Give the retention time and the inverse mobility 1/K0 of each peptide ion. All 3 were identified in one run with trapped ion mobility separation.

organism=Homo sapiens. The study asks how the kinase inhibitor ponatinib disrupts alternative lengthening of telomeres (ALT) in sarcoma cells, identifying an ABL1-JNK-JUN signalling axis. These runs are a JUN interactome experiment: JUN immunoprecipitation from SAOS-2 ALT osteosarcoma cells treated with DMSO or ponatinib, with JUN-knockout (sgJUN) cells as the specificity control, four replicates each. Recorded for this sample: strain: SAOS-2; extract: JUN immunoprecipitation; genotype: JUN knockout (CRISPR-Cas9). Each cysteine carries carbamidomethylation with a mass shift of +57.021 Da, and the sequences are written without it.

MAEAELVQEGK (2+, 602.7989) RT 26.0 min; 1/K0 = 0.866
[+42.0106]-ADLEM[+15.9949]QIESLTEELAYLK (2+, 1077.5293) RT 93.8 min; 1/K0 = 1.232
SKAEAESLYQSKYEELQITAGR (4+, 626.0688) RT 43.7 min; 1/K0 = 0.851